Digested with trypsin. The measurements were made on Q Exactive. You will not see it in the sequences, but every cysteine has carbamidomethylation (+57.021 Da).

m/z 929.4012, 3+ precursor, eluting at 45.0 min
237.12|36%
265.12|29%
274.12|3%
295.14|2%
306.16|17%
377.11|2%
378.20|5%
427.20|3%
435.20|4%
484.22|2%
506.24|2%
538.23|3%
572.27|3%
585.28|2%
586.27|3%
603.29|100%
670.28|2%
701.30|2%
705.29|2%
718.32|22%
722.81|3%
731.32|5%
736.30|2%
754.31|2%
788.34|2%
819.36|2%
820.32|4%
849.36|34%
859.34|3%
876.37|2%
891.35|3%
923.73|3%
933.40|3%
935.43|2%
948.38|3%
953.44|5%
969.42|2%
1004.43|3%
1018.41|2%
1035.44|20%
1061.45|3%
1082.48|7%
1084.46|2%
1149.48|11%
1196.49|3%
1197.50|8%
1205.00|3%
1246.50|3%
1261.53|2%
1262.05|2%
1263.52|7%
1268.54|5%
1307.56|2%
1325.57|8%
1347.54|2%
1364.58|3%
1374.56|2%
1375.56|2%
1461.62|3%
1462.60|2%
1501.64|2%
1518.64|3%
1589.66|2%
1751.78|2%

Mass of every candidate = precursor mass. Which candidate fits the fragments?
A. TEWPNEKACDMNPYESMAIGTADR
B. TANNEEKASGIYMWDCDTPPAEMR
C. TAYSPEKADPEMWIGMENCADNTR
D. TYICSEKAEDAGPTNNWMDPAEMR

Result: D, TYICSEKAEDAGPTNNWMDPAEMR. How many b and y ions match? 0 for A, 5 for B, 2 for C and 27 for D.

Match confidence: secure, 99%
Peak assignments: a2 (237.12); b2 (265.12); int(IC) (274.12); y2 (306.16); int(CSE) (377.11); b3 (378.20); int(PTNN) (427.20); y3 (435.20); y4 (506.24); b4 (538.23); y5-H2O (585.28); y5-NH3 (586.27); y5 (603.29); y6 (718.32); y12-NH3++ (722.81); y12++ (731.32); b6-H2O (736.30); b6 (754.31); b15++ (819.36); y7 (849.36); b16++ (876.37); p-NH3+++ (923.73); b8-H2O (935.43); b8 (953.44); b17++ (969.42); y8-NH3 (1018.41); y8 (1035.44); b9 (1082.48); y9 (1149.48); y21-NH3++ (1196.49); b10 (1197.50); y21++ (1205.00); y10-NH3 (1246.50); y22++ (1261.53); y10 (1263.52); b11 (1268.54); b12-H2O (1307.56); b12 (1325.57); y11-NH3 (1347.54); y11 (1364.58); y12 (1461.62); y13 (1518.64)